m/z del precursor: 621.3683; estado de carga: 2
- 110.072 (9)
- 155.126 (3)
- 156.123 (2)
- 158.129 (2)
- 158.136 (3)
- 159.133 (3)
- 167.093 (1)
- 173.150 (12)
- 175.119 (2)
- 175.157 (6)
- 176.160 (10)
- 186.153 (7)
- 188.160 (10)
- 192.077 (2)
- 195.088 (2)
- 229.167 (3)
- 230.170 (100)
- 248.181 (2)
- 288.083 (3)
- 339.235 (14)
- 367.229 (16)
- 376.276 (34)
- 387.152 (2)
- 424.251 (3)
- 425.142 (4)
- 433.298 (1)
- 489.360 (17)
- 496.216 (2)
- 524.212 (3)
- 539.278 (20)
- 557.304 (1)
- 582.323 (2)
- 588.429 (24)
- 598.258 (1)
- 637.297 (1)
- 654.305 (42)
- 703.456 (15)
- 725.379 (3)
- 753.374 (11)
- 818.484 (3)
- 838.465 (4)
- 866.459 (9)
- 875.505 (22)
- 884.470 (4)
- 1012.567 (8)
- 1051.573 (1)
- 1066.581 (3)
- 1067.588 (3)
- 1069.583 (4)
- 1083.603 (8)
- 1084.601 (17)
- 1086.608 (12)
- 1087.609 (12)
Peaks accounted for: 376.276 (y1 +K(tmt)); 489.360 (y2 +L); 588.429 (y3 +V); 703.456 (y4 +D); 818.484 (y5 +D); 875.505 (y6 +G); 367.229 (b1 +(tmt)-H); 424.251 (b2 +G); 539.278 (b3 +D); 654.305 (b4 +D); 753.374 (b5 +V); 866.459 (b6 +L); 339.235 (a1); 725.379 (a5); 838.465 (a6); 288.083 (internal-GDD); 387.152 (internal-GDDV); 110.072 (Imm-H); 230.170 (whole tag)
Leading candidate: (tmt)-HGDDVLK(tmt)
Chance of being right: 99%
Also possible: none found
PTMs: a TMT 6/10/11-plex tag on the N-terminus and a TMT 6/10/11-plex tag on K7
Error: +3.2 ppm
Share of listed intensity explained: 69%
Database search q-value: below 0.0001
Organism: Mus musculus
Order not shown by the fragments: none

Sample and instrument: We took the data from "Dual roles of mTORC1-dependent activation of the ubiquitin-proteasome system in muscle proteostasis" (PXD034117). The origin of the sample is Mus musculus. Experimental condition: material: skeletal muscle. Enzyme: trypsin. MS/MS acquired on Q Exactive HF.